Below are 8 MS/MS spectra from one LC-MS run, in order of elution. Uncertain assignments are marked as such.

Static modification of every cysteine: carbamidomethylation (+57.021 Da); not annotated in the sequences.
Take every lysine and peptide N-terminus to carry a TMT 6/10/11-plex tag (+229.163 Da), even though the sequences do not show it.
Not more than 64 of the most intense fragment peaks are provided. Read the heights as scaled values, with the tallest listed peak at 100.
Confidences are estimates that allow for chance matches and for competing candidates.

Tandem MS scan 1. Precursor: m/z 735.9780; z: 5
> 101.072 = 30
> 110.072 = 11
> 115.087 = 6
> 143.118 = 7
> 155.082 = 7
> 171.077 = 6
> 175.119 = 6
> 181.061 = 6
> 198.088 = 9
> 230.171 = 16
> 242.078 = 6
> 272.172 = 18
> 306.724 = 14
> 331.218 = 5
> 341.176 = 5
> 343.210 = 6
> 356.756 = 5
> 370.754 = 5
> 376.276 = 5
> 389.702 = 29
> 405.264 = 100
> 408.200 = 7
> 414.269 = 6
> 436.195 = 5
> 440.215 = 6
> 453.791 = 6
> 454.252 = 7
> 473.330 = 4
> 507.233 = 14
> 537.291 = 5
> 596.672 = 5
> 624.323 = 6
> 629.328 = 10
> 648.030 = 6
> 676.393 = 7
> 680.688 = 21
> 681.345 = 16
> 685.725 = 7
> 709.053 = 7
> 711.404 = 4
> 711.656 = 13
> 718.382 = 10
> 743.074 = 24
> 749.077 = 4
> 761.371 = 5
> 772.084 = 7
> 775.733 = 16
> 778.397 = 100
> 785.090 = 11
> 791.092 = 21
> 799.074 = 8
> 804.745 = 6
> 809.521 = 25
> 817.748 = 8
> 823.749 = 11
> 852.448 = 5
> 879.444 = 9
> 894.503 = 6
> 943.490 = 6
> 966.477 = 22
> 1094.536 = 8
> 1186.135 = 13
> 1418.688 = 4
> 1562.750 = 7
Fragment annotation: {"175.12": "y1 +R", "272.17": "y2 +P", "343.21": "y3 +A", "537.29": "y5 +GH", "624.32": "y6 +S", "681.35": "y7 +G", "341.18": "y7(2+)", "778.40": "y8 +P", "389.70": "y8(2+)", "879.44": "y9 +T", "966.48": "y10 +S", "1094.54": "y11 +Q", "306.72": "b3(2+) +LLR", "370.75": "b4(2+) +Q", "454.25": "b5(2+) +S[Phospho]", "943.49": "b14(2+)", "629.33": "b14(3+)", "680.69": "b16(3+) +PG", "718.38": "b17(3+) +L", "775.73": "b19(3+) +GD", "804.75": "b20(3+) +S", "823.75": "b21(3+) +G", "761.37": "y8-17", "809.52": "b5-98", "405.26": "b5-98(2+)", "453.79": "b6-98(2+)", "894.50": "b14-98(2+)", "1186.14": "b21-98(2+)", "155.08": "internal-PG", "436.20": "internal-PGSGH", "440.22": "internal-PGLGD", "507.23": "internal-PGSGHA", "101.07": "immonium Q", "110.07": "immonium H", "230.17": "tag ion"}
Call: LLRQS[Phospho]PPLAGREEEPGLGDSGIQSTPGSGHAPR, high
Elemental formula: C150[13C]4H253N47[15N]O54P
Calculated monoisotopic mass: 3674.8369 Da
Stretches of unproven order: L1-R3, P6-E14, P15-G16, G18-D19, G29-H30

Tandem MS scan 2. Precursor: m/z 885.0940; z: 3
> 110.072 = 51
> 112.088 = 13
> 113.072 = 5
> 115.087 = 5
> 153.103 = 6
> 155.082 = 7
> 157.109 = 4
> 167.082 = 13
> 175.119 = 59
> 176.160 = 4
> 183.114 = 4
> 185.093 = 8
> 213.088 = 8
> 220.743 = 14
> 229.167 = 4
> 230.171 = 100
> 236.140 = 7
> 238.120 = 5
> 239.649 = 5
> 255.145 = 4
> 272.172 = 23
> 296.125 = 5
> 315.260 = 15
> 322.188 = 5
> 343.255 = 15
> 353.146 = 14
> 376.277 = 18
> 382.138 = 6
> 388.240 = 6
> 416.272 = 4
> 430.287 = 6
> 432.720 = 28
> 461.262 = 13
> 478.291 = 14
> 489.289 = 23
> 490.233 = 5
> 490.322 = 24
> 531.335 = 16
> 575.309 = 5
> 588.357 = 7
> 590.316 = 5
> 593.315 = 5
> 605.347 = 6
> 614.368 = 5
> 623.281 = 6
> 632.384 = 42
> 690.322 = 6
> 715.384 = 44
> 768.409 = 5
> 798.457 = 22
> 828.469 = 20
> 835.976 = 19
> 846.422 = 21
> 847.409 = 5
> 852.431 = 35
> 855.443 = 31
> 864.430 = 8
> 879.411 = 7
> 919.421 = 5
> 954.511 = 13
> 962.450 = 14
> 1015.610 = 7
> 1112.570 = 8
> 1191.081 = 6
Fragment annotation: {"175.12": "y1 +R", "478.29": "y3 +FR", "239.65": "y3(2+)", "593.32": "y4 +D", "864.43": "y7 +GVD", "432.72": "y7(2+)", "490.23": "y8(2+) +D", "623.28": "y10(2+) +HE", "879.41": "y15(2+)", "343.26": "b1 +L", "430.29": "b2 +S", "531.34": "b3 +T", "632.38": "b4 +T", "157.11": "y1-18", "461.26": "y3-17", "575.31": "y4-18", "846.42": "y7-18", "847.41": "y7-17", "614.37": "b4-18", "798.46": "b6-98", "1191.08": "b20-98(2+)", "315.26": "a1", "852.43": "prec-98(3+)", "382.14": "internal-HED", "110.07": "immonium H", "112.09": "immonium R-17", "230.17": "tag ion"}
Call: LSTTPS[Phospho]PTNSLHEDGVDDFRR, fairly high
Elemental formula: C106[13C]4H175N31[15N]O42P
Calculated monoisotopic mass: 2652.2384 Da
Stretches of unproven order: P5-S6, P7-L11, H12-E13, G15-D17, F19-R20

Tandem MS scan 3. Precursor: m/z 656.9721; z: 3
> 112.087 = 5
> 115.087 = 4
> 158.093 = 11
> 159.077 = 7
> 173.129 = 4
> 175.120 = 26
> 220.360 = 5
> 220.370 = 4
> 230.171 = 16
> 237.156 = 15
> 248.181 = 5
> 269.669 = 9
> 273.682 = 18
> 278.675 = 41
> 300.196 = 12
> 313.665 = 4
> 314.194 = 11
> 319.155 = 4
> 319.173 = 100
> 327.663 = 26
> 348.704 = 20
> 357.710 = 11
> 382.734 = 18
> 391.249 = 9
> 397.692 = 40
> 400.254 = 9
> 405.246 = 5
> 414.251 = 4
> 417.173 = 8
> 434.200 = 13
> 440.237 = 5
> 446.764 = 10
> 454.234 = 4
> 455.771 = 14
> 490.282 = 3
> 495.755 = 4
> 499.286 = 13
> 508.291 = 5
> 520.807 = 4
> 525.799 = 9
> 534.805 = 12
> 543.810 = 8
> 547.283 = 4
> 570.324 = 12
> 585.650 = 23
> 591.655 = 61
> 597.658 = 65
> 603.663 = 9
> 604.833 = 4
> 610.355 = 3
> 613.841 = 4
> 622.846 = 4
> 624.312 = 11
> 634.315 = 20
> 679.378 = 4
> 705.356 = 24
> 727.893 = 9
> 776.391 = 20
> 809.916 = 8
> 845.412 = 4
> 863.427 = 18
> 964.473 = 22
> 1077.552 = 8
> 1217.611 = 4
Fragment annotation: {"175.12": "y1 +R", "319.17": "y3 +GS", "434.20": "y4 +D", "547.28": "y5 +I", "634.32": "y6 +S", "705.36": "y7 +A", "776.39": "y8 +A", "863.43": "y9 +S", "964.47": "y10 +T", "1077.55": "y11 +L", "237.16": "b2(2+) +SR", "327.66": "b3(2+) +T[Phospho]", "158.09": "y1-17", "417.17": "y4-17", "845.41": "y9-18", "1217.61": "y13-98", "278.68": "b3-98(2+)", "314.19": "b4-98(2+)", "397.69": "b5-98(2+)", "454.23": "b6-98(2+)", "624.31": "prec-98(3+)", "159.08": "internal-SA", "112.09": "immonium R-17", "230.17": "tag ion"}
Call: SRT[Phospho]AS[Phospho]LTSAASIDGSR, fairly high; or S[Phospho]RTAS[Phospho]LTSAASIDGSR, very low
The doubt is over which residue is modified.
Elemental formula: C70[13C]4H132N23[15N]O34P2
Calculated monoisotopic mass: 1967.8918 Da
Stretches of unproven order: S1-R2, A4-S5, G14-S15

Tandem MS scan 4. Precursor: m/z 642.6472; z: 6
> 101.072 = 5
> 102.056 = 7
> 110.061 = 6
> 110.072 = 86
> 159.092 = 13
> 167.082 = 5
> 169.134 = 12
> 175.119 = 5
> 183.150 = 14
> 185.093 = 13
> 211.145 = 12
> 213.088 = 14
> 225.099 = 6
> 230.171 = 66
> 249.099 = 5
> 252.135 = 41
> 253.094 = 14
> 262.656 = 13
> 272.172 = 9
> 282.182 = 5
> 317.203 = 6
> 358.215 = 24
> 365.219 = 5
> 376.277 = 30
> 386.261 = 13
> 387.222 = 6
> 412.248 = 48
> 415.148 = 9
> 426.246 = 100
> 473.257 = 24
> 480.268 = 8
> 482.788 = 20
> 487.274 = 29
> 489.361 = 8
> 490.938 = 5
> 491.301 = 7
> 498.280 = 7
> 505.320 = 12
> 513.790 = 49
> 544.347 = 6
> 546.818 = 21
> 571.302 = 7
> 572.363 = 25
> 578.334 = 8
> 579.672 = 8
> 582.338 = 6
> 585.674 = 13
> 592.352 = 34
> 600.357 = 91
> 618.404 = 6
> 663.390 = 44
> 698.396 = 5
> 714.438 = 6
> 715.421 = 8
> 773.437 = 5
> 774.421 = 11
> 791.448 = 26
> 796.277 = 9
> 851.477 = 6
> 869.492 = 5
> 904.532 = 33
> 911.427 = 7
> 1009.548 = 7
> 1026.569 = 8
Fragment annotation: {"175.12": "y1 +R", "272.17": "y2 +P", "715.42": "y6", "358.22": "y6(2+)", "1026.57": "y9 +PVD", "513.79": "y9(2+)", "571.30": "y10(2+) +D", "911.43": "y16(2+)", "317.20": "b1 +S", "498.28": "y4-17", "698.40": "y6-17", "1009.55": "y9-17", "473.26": "b3-98", "282.18": "internal-PLA", "415.15": "internal-DPSD", "102.06": "immonium E", "110.07": "immonium H", "159.09": "immonium W", "230.17": "tag ion"}
Call: SSS[Phospho]PTSHWKPLAPDPSDDEHDPVDSISRPR, low; or SS[Phospho]SPTSHWKPLAPDPSDDEHDPVDSISRPR, very low
The doubt is over which residue is modified.

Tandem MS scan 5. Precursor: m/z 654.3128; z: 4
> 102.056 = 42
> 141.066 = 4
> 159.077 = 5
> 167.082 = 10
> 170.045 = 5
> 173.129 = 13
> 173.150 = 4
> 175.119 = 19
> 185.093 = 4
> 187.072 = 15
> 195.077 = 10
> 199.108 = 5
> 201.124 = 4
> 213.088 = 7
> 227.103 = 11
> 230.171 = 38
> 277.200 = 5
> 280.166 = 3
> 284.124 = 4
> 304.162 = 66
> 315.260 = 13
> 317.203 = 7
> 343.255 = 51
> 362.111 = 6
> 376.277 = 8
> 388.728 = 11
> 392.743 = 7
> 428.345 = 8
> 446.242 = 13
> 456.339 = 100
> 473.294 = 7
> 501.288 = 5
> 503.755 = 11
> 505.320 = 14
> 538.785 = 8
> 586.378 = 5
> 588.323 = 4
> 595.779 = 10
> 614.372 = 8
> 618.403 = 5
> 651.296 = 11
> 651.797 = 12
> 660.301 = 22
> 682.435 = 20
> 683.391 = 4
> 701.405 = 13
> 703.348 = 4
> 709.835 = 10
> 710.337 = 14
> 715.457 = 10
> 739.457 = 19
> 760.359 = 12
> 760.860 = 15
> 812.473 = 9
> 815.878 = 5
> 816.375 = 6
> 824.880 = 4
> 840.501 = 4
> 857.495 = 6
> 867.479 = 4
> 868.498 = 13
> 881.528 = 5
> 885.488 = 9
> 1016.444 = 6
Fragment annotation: {"175.12": "y1 +R", "304.16": "y2 +E", "388.73": "y4(2+) +KD", "446.24": "y5(2+) +D", "503.76": "y6(2+) +D", "343.26": "b1 +L", "456.34": "b2 +L", "682.44": "b4 +PE", "739.46": "b5 +G", "868.50": "b6 +E", "595.78": "y8-98(2+)", "660.30": "y9-98(2+)", "709.84": "y10-98(2+)", "760.36": "y11-98(2+)", "824.88": "y12-98(2+)", "315.26": "a1", "428.35": "a2", "840.50": "a6", "159.08": "internal-EG-28", "173.13": "internal-TV-28", "187.07": "internal-EG", "199.11": "internal-PE-28", "201.12": "internal-TV", "227.10": "internal-PE", "284.12": "internal-PEG", "473.29": "internal-DK", "588.32": "internal-DDK", "703.35": "internal-DDDK", "102.06": "immonium E", "230.17": "tag ion", "710.34": "y10-98(2+)+i", "760.86": "y11-98(2+)+i"}
Call: LLPEGEETVES[Phospho]DDDKDER, high
Elemental formula: C100[13C]8H175N24[15N]2O46P
Calculated monoisotopic mass: 2613.2100 Da
Stretches of unproven order: P3-E4, E7-D12, K15-D16

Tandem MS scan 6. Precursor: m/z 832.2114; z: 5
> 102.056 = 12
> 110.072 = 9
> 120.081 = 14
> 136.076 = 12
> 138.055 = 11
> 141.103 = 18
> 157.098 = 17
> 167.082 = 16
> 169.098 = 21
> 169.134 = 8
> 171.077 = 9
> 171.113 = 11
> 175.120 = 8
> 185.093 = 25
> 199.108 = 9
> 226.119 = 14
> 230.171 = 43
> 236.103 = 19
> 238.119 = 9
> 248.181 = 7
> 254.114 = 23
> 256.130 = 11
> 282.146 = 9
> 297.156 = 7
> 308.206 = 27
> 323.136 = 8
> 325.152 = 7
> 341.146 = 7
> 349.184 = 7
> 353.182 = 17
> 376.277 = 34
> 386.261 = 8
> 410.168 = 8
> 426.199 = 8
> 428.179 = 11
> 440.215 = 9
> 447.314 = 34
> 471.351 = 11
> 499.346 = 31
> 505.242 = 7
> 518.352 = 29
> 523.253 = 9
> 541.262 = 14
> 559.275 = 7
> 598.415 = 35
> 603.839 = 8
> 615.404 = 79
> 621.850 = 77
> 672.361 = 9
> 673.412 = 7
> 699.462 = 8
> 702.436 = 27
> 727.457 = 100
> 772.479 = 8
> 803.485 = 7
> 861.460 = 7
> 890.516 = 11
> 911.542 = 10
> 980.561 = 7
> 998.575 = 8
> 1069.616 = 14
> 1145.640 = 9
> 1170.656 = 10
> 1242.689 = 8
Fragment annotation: {"376.28": "y1 +K", "447.31": "y2 +A", "518.35": "y3 +A", "615.40": "y4 +P", "308.21": "y4(2+)", "702.44": "y5 +S", "803.49": "y6 +T", "890.52": "y7 +S", "1145.64": "y10 +PSA", "1242.69": "y11 +P", "621.85": "y11(2+)", "386.26": "b2 +VG", "499.35": "b3 +I", "598.42": "b4 +V", "727.46": "b5 +E", "911.54": "b7 +PS", "998.58": "b8 +S", "1069.62": "b9 +A", "1170.66": "b10 +T", "980.56": "b8-18", "471.35": "a3", "699.46": "a5", "141.10": "internal-AP-28", "157.10": "internal-PS-28", "167.08": "internal-PS-18", "169.10": "internal-AP", "171.11": "internal-GI", "185.09": "internal-PS", "199.11": "internal-TP", "238.12": "internal-APS-18", "256.13": "internal-APS", "282.15": "internal-PPS", "353.18": "internal-PPSA", "440.22": "internal-PPSAS", "541.26": "internal-PPSAST", "559.28": "internal-PSSSSI", "102.06": "immonium E", "230.17": "tag ion"}
Call: VGIVEPSSATS[Phospho]GDSDDAAPSSSSILSSTPPSASTSPAAK, very low; or VGIVEPSSATSGDS[Phospho]DDAAPSSSSILSSTPPSASTSPAAK, very low; or VGIVEPSSATSGDSDDAAPS[Phospho]SSSILSSTPPSASTSPAAK, very low; or VGIVEPSSATSGDSDDAAPSSSSILS[Phospho]STPPSASTSPAAK, very low
The doubt is over which residue is modified.

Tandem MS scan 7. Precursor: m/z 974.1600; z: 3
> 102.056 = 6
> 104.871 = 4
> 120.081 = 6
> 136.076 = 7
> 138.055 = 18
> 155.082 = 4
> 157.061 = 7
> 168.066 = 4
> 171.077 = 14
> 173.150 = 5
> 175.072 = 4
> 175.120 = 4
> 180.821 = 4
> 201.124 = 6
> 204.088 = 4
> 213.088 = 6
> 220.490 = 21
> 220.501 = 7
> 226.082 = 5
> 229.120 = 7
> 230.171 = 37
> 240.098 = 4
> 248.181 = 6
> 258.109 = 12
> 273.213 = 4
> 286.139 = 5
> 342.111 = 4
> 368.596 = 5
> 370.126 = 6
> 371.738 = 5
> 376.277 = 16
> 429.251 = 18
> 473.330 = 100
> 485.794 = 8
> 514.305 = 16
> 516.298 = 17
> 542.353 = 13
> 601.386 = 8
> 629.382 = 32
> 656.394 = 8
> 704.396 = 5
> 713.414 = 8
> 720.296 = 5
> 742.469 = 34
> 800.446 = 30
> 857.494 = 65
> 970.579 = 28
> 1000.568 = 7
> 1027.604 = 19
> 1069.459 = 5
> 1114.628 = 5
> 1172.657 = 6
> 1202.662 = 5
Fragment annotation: {"376.28": "y1 +K", "473.33": "y2 +P", "516.30": "b3 +AQS", "629.38": "b4 +L", "742.47": "b5 +I", "857.49": "b6 +D", "970.58": "b7 +L", "1027.60": "b8 +G", "1114.63": "b9 +S", "542.35": "y3-98", "656.39": "y4-98", "713.41": "y5-98", "800.45": "y6-98", "1000.57": "y8-98", "1172.66": "y10-98", "273.21": "a1", "601.39": "a4", "157.06": "internal-SS-18", "175.07": "internal-SS", "201.12": "internal-SL", "229.12": "internal-ID", "286.14": "internal-DLG", "230.17": "tag ion"}
Call: AQSLIDLGSSSSTSSTASLSGNS[Phospho]PK, high
Elemental formula: C112[13C]8H205N30[15N]2O49P
Calculated monoisotopic mass: 2919.4480 Da
Stretches of unproven order: A1-S3, S10-S23

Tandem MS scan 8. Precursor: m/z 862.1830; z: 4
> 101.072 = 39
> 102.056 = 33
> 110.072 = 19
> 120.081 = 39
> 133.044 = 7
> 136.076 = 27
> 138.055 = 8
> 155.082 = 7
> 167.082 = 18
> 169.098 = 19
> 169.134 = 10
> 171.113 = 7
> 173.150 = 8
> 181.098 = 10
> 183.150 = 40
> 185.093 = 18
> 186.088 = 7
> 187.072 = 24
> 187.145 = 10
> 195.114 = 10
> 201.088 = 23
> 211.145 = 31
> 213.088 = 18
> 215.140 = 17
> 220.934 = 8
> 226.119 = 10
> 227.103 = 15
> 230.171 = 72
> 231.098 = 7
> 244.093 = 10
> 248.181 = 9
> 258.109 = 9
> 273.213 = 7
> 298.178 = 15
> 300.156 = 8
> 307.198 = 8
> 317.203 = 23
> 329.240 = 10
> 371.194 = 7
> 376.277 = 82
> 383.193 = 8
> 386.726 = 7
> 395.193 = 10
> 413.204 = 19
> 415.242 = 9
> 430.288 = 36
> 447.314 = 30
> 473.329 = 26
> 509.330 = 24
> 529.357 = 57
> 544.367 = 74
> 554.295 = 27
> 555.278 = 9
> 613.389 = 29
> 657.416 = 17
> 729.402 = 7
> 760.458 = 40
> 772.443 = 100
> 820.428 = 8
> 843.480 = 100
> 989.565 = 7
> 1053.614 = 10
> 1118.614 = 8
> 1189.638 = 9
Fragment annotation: {"376.28": "y1 +K", "447.31": "y2 +A", "544.37": "y3 +P", "317.20": "b1 +S", "430.29": "b2 +L", "529.36": "b3 +V", "657.42": "b4 +Q", "772.44": "b5 +D", "843.48": "b6 +A", "1053.61": "b8 +PL", "613.39": "y4-98", "307.20": "y4-98(2+)", "760.46": "y5-98", "989.57": "y7-98", "1118.61": "y8-98", "1189.64": "y9-98", "169.10": "internal-AP", "171.11": "internal-GL", "183.15": "internal-PL-28", "187.07": "internal-DA", "187.15": "internal-TI-28", "201.09": "internal-AE", "211.15": "internal-PL", "213.09": "internal-TE-18", "215.14": "internal-TI", "231.10": "internal-TE", "244.09": "internal-QD", "258.11": "internal-EQ", "298.18": "internal-PLS", "300.16": "internal-IEG", "371.19": "internal-EGLA", "413.20": "internal-PLSD", "101.07": "immonium Q", "102.06": "immonium E", "120.08": "immonium F", "133.04": "immonium C(cam)", "230.17": "tag ion"}
Call: SLVQDAPLSDCTETIEGLAEQTFS[Phospho]PAK, high
Elemental formula: C140[13C]8H240N33[15N]2O54PS
Calculated monoisotopic mass: 3444.6777 Da
Stretches of unproven order: P7-L8, S9-S24

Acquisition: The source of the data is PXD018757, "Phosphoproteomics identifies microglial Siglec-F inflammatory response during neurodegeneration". Sample organism: Mus musculus. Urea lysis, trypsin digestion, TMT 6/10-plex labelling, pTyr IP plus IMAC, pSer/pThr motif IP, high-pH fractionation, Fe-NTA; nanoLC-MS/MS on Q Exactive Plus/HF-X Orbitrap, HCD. Sample conditions: method: TMT labelled, phosphopeptide enrichment, LC-MS/MS. The digestion used trypsin. Method used for fragmentation: HCD.